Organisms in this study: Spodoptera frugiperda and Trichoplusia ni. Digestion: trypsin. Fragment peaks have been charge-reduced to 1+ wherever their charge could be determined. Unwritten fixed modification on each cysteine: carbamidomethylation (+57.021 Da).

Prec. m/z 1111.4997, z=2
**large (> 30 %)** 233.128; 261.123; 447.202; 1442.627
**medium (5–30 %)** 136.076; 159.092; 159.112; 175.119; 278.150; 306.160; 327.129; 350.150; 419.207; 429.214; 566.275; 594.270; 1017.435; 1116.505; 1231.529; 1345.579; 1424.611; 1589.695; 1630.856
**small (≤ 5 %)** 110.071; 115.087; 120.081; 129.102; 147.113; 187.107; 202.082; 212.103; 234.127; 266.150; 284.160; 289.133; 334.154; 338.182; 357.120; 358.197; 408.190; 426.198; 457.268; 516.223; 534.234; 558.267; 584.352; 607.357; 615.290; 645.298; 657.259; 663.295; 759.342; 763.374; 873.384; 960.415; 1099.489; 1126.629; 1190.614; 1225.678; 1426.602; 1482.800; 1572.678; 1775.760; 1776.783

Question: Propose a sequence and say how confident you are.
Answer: SVPYWFPNDVGSNNSGYYR
Assignment confidence: 0.99

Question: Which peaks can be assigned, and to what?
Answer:
mz,ion
120.08,imm. F
136.08,imm. Y
159.09,imm. W
159.11,a2
175.12,y1
187.11,b2
202.08,internal-SN
212.10,internal-PN
233.13,internal-PY-CO
261.12,internal-PY
266.15,b3-H2O
284.16,b3
306.16,internal-WF-CO
327.13,internal-PND
334.15,internal-WF
338.18,y2
350.15,internal-YW
426.20,internal-PNDV
429.21,b4-H2O
447.20,internal-PYW
558.27,y4
594.27,internal-PYWF
615.29,b5-H2O
645.30,y5
759.34,y6
873.38,y7
960.42,y8
1017.44,y9
1116.51,y10
1231.53,y11
1345.58,y12
1424.61,y13-H2O
1442.63,y13
1572.68,y14-NH3
1589.70,y14
1775.76,y15

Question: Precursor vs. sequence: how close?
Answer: Calculation gives m/z 1111.5005, hence an error of -0.7 ppm.